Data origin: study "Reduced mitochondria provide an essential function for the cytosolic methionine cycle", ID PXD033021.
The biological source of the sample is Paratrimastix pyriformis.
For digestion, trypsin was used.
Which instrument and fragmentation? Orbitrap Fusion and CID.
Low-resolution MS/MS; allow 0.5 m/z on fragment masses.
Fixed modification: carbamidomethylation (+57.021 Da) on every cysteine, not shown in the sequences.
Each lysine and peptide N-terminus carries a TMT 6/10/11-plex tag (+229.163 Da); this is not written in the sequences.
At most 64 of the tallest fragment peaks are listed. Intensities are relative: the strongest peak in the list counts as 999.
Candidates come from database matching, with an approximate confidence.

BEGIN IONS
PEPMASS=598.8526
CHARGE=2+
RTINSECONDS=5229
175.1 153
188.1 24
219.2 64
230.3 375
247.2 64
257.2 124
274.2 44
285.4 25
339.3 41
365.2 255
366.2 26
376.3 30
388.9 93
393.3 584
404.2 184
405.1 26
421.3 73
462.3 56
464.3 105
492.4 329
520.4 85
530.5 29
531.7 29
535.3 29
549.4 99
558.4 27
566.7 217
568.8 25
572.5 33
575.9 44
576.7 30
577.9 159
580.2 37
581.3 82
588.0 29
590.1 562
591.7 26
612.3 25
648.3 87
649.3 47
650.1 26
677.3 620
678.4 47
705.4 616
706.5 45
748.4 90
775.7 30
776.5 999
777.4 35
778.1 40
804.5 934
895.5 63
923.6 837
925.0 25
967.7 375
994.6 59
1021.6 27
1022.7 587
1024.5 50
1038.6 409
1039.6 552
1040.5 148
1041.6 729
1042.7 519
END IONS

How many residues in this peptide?
Its length is 8 residues.

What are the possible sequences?
YVGQVFVR [0.99]

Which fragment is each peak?
776.5: b5
804.5: y7
923.6: b6
677.3: b4
705.4: y6
1022.7: b7
393.3: b1
590.1: p-H2O 2+
492.4: b2
365.2: a1
404.2: y3-NH3
175.1: y1
257.2: y2-NH3
464.3: a2
549.4: b3
748.4: a5
648.3: y5
520.4: y4
421.3: y3
895.5: a6
994.6: a7
649.3: y5 isotope
678.4: b4 isotope
706.5: y6 isotope
274.2: y2
777.4: b5 isotope
405.1: y3-NH3 isotope

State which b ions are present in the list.
b1, b2, b3, b4, b5, b6 and b7.